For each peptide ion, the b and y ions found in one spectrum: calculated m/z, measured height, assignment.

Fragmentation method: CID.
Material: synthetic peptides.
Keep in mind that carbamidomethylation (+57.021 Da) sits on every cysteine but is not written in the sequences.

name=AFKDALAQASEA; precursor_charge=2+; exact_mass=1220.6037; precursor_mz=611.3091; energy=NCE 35
#peak_mz Intensity Ion
219.11 9.0 b2
306.13 15.0 y3
347.21 5.0 b3
359.20 10.0 b7++
377.17 36.0 y4
423.23 3.0 b8++
458.75 12.0 b9++
462.23 8.0 b4
502.26 12.0 y10++
505.23 68.0 y5
533.27 25.0 b5
566.79 82.0 b11++
576.26 71.0 y6
646.36 100.0 b6
689.35 22.0 y7
717.39 96.0 b7
760.38 6.0 y8
845.45 93.0 b8
875.41 15.0 y9
916.49 63.0 b9
1003.52 51.0 b10
//

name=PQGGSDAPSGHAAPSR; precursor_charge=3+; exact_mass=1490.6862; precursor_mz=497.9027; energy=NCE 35
#peak_mz Intensity Ion
226.12 14.0 b2
283.14 2.0 b3
319.67 5.0 y6++
348.18 2.0 y7++
359.20 8.0 y3
391.70 2.0 y8++
430.24 10.0 y4
440.23 14.0 y9++
475.74 61.0 y10++
501.28 2.0 y5
531.73 8.0 b12++
533.26 3.0 y11++
542.22 24.0 b6
567.25 4.0 b13++
576.77 4.0 y12++
605.28 7.0 y13++
613.26 2.0 b7
633.79 100.0 y14++
638.34 3.0 y6
695.36 2.0 y7
697.82 7.0 y15++
782.39 2.0 y8
854.36 2.0 b10
879.44 6.0 y9
//

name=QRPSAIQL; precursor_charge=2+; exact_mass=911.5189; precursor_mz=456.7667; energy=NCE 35
#peak_mz Intensity Ion
260.16 11.0 y2
285.17 10.0 b2
327.19 10.0 b6++
373.24 3.0 y3
382.22 18.0 b3
391.22 100.0 b7++
540.29 8.0 b5
628.37 13.0 y6
653.37 26.0 b6
781.43 5.0 b7
//

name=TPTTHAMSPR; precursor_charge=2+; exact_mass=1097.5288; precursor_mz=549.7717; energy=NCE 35
#peak_mz Intensity Ion
175.12 2.0 y1
199.11 12.0 b2
272.17 15.0 y2
300.16 7.0 b3
349.67 46.0 y6++
359.20 44.0 y3
400.20 26.0 y7++
401.20 13.0 b4
450.72 95.0 y8++
462.72 2.0 b9++
490.24 58.0 y4
499.25 100.0 y9++
538.26 17.0 b5
561.28 95.0 y5
609.30 23.0 b6
698.34 94.0 y6
740.34 25.0 b7
799.39 56.0 y7
827.37 15.0 b8
900.44 50.0 y8
924.42 3.0 b9
997.49 1.0 y9
//

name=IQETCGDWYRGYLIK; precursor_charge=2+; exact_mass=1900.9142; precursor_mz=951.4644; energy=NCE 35
#peak_mz Intensity Ion
371.19 7.0 b3
373.28 10.0 y3
472.24 4.0 b4
536.34 2.0 y4
549.81 2.0 y8++
593.37 13.0 y5
632.27 5.0 b5
635.83 2.0 y10++
655.29 4.0 b10++
683.80 6.0 b11++
689.29 3.0 b6
715.85 8.0 y11++
749.47 19.0 y6
765.33 29.0 b12++
766.37 50.0 y12++
804.32 35.0 b7
821.87 45.0 b13++
830.89 51.0 y13++
878.41 15.0 b14++
894.92 14.0 y14++
912.53 21.0 y7
990.40 4.0 b8
1098.61 100.0 y8
1153.46 4.0 b9
1213.64 7.0 y9
1270.66 26.0 y10
1309.56 17.0 b10
1366.58 7.0 b11
1430.69 17.0 y11
1529.65 23.0 b12
1531.74 16.0 y12
1642.73 42.0 b13
1660.78 19.0 y13
1755.82 26.0 b14
//

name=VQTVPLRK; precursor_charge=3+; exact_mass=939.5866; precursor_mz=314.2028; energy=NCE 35
#peak_mz Intensity Ion
147.11 2.0 y1
228.13 23.0 b2
257.18 24.0 y4++
303.21 21.0 y2
306.71 3.0 y5++
329.18 2.0 b3
357.24 100.0 y6++
397.75 1.0 b7++
416.30 2.0 y3
421.27 57.0 y7++
428.25 1.0 b4
513.35 29.0 y4
//

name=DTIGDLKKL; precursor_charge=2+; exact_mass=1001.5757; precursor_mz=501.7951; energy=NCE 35
#peak_mz Intensity Ion
217.08 19.0 b2
260.20 31.0 y2
330.17 4.0 b3
337.22 6.0 y6++
372.20 1.0 b7++
387.19 8.0 b4
388.29 13.0 y3
393.76 60.0 y7++
436.25 12.0 b8++
444.28 73.0 y8++
615.30 13.0 b6
616.40 11.0 y5
673.42 100.0 y6
743.39 4.0 b7
786.51 32.0 y7
871.49 14.0 b8
//

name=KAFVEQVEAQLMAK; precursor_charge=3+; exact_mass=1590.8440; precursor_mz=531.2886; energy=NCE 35
#peak_mz Intensity Ion
175.10 4.1 y3++
200.14 8.2 b2
218.15 28.6 y2
223.64 4.1 b4++
288.16 4.1 b5++
295.67 4.1 y5++
331.19 14.3 y6++
347.21 4.1 b3
349.19 40.8 y3
352.19 30.6 b6++
395.71 18.4 y7++
401.73 51.0 b7++
445.24 30.6 y8++
446.28 38.8 b4
462.27 40.8 y4
466.25 55.1 b8++
501.77 42.8 b9++
509.27 32.6 y9++
565.80 28.6 b10++
573.79 10.2 y10++
575.32 38.8 b5
590.33 34.7 y5
622.34 44.9 b11++
623.33 10.2 y11++
661.37 95.9 y6
687.86 71.4 b12++
696.86 14.3 y12++
703.38 89.8 b6
723.38 46.9 b13++
732.38 59.2 y13++
790.41 100.0 y7
802.45 36.7 b7
889.48 22.4 y8
931.49 10.2 b8
1002.53 4.1 b9
//

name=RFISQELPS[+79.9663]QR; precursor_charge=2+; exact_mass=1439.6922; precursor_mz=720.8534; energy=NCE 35
#peak_mz Intensity Ion
303.18 18.0 y2
304.18 2.0 b2
316.68 1.0 b5++
381.20 2.0 b6++
405.18 4.0 y6++
417.26 11.0 b3
469.21 62.0 y7++
470.18 15.0 y3
486.27 4.0 b8++
504.29 7.0 b4
512.73 1.0 y8++
567.23 46.0 y4
569.77 3.0 b9++
632.35 7.0 b5
680.31 24.0 y5
761.39 40.0 b6
809.36 4.0 y6
874.48 100.0 b7
971.53 3.0 b8
1024.45 3.0 y8
1138.53 3.0 b9
1266.59 3.0 b10
//